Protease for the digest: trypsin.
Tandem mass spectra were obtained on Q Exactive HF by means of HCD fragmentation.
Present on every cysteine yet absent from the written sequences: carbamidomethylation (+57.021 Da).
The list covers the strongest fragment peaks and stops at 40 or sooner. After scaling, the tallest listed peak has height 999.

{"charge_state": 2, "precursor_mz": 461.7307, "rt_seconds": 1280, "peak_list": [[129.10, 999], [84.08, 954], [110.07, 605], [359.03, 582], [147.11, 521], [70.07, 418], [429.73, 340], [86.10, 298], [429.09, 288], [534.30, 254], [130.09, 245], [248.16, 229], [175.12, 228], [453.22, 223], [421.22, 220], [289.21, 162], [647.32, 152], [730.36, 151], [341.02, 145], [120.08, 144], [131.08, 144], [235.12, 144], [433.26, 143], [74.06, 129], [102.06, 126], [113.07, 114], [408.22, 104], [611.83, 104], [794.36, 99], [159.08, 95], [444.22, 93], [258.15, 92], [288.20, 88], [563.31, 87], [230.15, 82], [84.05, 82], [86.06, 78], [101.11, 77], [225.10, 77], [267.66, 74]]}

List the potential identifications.
1) KM[Oxidation]EELEK [probable]

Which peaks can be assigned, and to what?
84.05 is imm. E-H2O, 84.08 is imm. K-NH3, 86.10 is imm. L/I, 101.11 is a1, 102.06 is imm. E, 129.10 is y1-H2O, 130.09 is y1-NH3, 147.11 is y1, 258.15 is y2-H2O, 429.73 is precursor-CH4SO++, 453.22 is precursor-NH3++, 647.32 is b5, 730.36 is y6-CH4SO, 794.36 is y6